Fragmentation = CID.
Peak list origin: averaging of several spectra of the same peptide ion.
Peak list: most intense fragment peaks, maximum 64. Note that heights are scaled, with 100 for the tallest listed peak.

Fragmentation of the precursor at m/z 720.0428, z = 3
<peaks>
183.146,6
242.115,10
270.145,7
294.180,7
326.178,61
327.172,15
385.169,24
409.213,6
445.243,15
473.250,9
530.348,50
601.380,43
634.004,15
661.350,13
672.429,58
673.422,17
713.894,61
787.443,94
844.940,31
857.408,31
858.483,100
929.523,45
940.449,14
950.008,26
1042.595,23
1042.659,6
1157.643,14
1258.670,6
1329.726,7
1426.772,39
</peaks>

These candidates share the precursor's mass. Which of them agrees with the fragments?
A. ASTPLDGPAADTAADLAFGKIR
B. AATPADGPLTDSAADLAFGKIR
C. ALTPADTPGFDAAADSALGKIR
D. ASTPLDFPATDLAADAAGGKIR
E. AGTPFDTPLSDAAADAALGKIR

ASTPLDFPATDLAADAAGGKIR, candidate D.

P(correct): 0.99
Fragment matches: y9 = 858.483, y8 = 787.443, y15 2+ = 713.894, int. PLD = 326.178, y7 = 672.429, y5 = 530.348, y10 = 929.523, y6 = 601.380, y15 = 1426.772, y17 2+ = 844.940, y19 2+ = 950.008, int. PATD = 385.169, y11 = 1042.595, y7 isotope = 673.422, y12 = 1157.643, b3-H2O = 242.115, int. PLDF = 473.250, int. PAT = 270.145, y14 = 1329.726, y13 = 1258.670